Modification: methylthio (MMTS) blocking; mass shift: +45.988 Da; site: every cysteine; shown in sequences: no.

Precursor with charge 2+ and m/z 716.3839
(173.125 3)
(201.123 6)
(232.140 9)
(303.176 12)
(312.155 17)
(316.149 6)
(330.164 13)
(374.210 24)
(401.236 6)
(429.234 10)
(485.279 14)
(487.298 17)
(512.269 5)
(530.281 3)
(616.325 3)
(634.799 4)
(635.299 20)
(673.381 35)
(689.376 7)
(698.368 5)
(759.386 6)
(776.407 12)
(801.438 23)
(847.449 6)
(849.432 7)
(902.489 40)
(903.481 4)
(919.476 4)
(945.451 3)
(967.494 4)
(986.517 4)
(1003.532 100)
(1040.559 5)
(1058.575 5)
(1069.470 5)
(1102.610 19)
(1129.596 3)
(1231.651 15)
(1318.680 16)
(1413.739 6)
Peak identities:
232.140: y(2)
303.176: y(3)
374.210: y(4)
487.298: y(5)
673.381: y(6)
801.438: y(7)
902.489: y(8)
1003.532: y(9)
1102.610: y(10)
1231.651: y(11)
616.325: y(11)(2+)
1318.680: y(12)
201.123: b(2)
330.164: b(3)
429.234: b(4)
530.281: b(5)
759.386: b(7)
945.451: b(8)
1058.575: b(9)
1129.596: b(10)
986.517: y(9)-NH3
312.155: b(3)-H2O
512.269: b(5)-H2O
1040.559: b(9)-H2O
173.125: a(2)
401.236: a(4)
316.149: int(SEV)
903.481: y(8)+i
Best match: ISEVTTQWLAAGR - confident
Modified residues: none; Calculated monoisotopic mass: 1430.7518 Da; Explained intensity: 82%; Bonds covered: 11 of 12; Source protein: Ubiquitin-like protein, putative (Tb11.02.1600, Q386A3); Organism: Trypanosoma brucei; Measured neutral mass: 1430.753 Da; Residues whose order the peaks leave open: G12-R13

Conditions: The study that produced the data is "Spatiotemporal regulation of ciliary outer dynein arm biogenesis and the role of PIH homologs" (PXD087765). Origin (species): Trypanosoma brucei. The study examines how PIH proteins, acting as cytoplasmic assembly factors, contribute to outer dynein arm assembly in Trypanosoma brucei. Proximity labelling (BioID) of four PIH proteins was performed, and cytosolic outer dynein arm complexes were pulled down via YFP-tagged intermediate chain IC1 from wild-type and PIH1D1 RNAi-depleted cells (72 h induction) to identify interactors. YFP-IC1 captured on GFP-Trap beads (BioID2 baits on streptavidin beads); on-bead TCEP reduction, MMTS alkylation, overnight trypsin digestion, desalting; LC-MS/MS on TripleTOF 5600. Sample conditions: genotype: PIH1D1 RNAi knockdown. Protein digestion was performed with trypsin. MS used: TripleTOF 5600.